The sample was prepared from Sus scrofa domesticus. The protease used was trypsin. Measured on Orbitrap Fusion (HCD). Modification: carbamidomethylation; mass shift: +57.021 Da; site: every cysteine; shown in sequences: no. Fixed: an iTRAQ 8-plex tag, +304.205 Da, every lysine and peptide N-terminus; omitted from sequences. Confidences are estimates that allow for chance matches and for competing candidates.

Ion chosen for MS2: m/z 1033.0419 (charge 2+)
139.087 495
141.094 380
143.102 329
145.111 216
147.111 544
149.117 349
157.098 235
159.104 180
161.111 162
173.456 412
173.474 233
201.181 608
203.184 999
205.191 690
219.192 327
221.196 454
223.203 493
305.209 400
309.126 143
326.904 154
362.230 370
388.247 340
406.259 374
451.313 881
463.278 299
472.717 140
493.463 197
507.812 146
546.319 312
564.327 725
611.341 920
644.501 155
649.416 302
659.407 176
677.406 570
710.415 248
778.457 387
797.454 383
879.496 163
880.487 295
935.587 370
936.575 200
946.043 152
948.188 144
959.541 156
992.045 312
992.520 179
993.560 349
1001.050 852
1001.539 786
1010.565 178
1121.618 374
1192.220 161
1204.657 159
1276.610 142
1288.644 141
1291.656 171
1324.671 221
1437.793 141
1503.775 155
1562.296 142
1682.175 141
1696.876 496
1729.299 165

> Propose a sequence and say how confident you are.
TGTLTTNQM(ox)SVCK (99%)

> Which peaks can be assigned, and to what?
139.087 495 unassigned
141.094 380 unassigned
143.102 329 unassigned
145.111 216 unassigned
147.111 544 unassigned
149.117 349 unassigned
157.098 235 unassigned
159.104 180 unassigned
161.111 162 unassigned
173.456 412 unassigned
173.474 233 unassigned
201.181 608 unassigned
203.184 999 unassigned
205.191 690 unassigned
219.192 327 unassigned
221.196 454 unassigned
223.203 493 unassigned
305.209 400 intact tag
309.126 143 unassigned
326.904 154 unassigned
362.230 370 unassigned
388.247 340 unassigned
406.259 374 b(1)
451.313 881 y(1)
463.278 299 b(2)
472.717 140 unassigned
493.463 197 unassigned
507.812 146 unassigned
546.319 312 b(3)-H2O
564.327 725 b(3)
611.341 920 y(2)
644.501 155 unassigned
649.416 302 a(4)
659.407 176 b(4)-H2O
677.406 570 b(4)
710.415 248 y(3)
778.457 387 b(5)
797.454 383 y(4)
879.496 163 b(6)
880.487 295 y(5)-CH4SO
935.587 370 unassigned
936.575 200 unassigned
946.043 152 unassigned
948.188 144 unassigned
959.541 156 unassigned
992.045 312 unassigned
992.520 179 unassigned
993.560 349 b(7)
1001.050 852 precursor-CH4SO++
1001.539 786 unassigned
1010.565 178 unassigned
1121.618 374 b(8)
1192.220 161 unassigned
1204.657 159 unassigned
1276.610 142 unassigned
1288.644 141 unassigned
1291.656 171 unassigned
1324.671 221 y(9)-CH4SO
1437.793 141 unassigned
1503.775 155 unassigned
1562.296 142 unassigned
1682.175 141 unassigned
1696.876 496 unassigned
1729.299 165 unassigned

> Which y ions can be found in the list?
y1, y2, y3 and y4.

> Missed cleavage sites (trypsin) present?
None present.

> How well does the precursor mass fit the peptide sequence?
Against the calculated m/z of 1033.0475, the error is -5.4 ppm.